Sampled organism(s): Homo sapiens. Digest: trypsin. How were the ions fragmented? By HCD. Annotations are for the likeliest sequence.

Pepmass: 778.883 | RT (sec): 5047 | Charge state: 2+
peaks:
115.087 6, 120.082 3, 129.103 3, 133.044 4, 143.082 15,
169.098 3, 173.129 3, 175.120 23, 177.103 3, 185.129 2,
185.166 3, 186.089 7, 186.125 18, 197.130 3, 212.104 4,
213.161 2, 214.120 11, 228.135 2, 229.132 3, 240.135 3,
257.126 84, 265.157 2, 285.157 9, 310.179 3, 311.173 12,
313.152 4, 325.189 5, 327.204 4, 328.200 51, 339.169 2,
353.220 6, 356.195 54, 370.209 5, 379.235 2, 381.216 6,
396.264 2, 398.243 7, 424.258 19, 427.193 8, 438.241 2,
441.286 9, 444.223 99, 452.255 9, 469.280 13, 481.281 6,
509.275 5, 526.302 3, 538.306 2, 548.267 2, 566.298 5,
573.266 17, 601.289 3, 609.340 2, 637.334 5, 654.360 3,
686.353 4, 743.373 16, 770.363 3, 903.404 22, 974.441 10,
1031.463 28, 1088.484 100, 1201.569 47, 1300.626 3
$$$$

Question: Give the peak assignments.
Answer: 175.120 y1 | 444.223 y4 | 573.266 y5 | 686.353 y6 | 743.373 y7 | 903.404 y8 | 974.441 y9 | 1031.463 y10 | 1088.484 y11 | 1201.569 y12 | 601.289 y12++ | 143.082 b2 | 257.126 b3 | 356.195 b4 | 469.280 b5 | 526.302 b6 | 654.360 b8 | 427.193 y4-NH3 | 339.169 b4-NH3 | 452.255 b5-NH3 | 509.275 b6-NH3 | 566.298 b7-NH3 | 637.334 b8-NH3 | 115.087 a2 | 229.132 a3 | 328.200 a4 | 441.286 a5 | 770.363 parent-NH3++ | 185.166 VL-CO internal | 186.089 AN internal | 186.125 NV-CO internal | 213.161 VL internal | 214.120 NV internal | 228.135 LGG internal | 285.157 ANV internal | 327.204 NVL internal | 398.243 ANVL internal | 133.044 Imm-C(cam)

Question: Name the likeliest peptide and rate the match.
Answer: AANVLGGAC[+57.0215]GLQ[+0.9840]PGDR
Certainty: 0.99
Close rivals: none in contention

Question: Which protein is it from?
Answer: Acyl-coenzyme A synthetase ACSM5, mitochondrial (ACSM5, Q6NUN0), residues 102 to 117.

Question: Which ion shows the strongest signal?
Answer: The annotation at m/z 1088.484 is y11, which stands for the last 11 residues (GGACGLQPGDR), charge 1+.